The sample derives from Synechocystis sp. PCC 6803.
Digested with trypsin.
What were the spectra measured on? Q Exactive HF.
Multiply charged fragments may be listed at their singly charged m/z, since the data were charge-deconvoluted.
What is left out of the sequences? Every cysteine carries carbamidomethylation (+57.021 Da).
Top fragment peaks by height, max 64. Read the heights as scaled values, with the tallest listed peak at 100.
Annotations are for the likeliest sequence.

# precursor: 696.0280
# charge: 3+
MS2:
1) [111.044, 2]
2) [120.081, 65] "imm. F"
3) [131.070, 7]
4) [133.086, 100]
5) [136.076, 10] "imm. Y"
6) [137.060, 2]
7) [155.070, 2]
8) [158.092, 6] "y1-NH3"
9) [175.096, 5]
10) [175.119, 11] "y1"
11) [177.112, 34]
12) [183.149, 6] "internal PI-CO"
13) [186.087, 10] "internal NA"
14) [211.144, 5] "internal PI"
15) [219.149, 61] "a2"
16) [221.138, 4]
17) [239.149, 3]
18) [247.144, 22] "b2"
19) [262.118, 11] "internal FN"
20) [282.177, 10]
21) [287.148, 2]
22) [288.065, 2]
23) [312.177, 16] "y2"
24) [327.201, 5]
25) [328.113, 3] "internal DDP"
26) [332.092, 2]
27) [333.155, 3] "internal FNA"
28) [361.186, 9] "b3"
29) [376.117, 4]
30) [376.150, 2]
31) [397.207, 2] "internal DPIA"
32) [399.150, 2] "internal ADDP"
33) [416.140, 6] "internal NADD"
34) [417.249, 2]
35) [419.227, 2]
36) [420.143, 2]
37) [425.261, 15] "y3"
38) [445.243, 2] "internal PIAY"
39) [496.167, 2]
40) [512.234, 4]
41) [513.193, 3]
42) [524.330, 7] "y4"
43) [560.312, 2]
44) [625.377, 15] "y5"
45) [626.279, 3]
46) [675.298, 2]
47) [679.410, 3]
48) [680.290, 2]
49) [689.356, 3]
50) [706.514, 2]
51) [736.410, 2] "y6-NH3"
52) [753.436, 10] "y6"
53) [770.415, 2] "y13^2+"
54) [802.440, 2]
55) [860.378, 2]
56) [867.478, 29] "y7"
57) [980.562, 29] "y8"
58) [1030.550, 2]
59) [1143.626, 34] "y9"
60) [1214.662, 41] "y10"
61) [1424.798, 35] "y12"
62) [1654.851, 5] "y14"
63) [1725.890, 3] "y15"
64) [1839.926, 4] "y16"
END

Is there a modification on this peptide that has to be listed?
No reportable modification.

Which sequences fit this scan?
VFNADDPIAYLNQTVIHR
Match confidence: confident, 99%
Lower-ranked matches: -